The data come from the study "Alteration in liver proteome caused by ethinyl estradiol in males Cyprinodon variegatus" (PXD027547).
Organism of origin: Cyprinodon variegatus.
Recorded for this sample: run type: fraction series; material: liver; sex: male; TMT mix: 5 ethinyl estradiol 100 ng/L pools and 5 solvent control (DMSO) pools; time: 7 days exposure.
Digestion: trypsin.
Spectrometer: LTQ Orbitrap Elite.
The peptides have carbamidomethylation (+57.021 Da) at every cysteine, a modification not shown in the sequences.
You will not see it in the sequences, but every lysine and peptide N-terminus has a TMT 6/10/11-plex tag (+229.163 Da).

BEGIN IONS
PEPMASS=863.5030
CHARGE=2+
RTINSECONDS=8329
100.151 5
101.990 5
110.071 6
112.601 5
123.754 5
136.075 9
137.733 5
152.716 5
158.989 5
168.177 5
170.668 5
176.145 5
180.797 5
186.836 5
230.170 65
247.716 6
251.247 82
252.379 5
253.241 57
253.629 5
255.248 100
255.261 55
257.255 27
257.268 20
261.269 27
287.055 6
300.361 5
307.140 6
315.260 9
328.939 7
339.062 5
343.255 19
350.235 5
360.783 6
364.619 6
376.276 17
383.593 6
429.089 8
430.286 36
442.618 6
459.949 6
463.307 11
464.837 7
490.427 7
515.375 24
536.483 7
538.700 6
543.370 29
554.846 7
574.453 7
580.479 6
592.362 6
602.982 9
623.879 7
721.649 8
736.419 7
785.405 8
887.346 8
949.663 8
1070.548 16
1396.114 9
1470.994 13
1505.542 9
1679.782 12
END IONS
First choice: LSLIGGGYCLSK (0.99)
Modified residues: only the fixed ones
Molecular formula: C72[13C]8H134N16[15N]2O21S
Calculated monoisotopic mass: 1724.9901 Da
Precursor error: +0.8 ppm
Share of listed intensity explained: 27%
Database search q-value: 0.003
Precursor neutral mass: 1724.991 Da
Order not shown by the fragments: G5-Y8, C9-L10
Ion assignments: 136.08 is imm. Y, 230.17 is intact tag, 315.26 is a1+, 343.26 is b1+, 376.28 is y1+, 430.29 is b2+, 463.31 is y2+, 515.38 is a3+, 543.37 is b3+, 736.42 is y4+, 1070.55 is y8+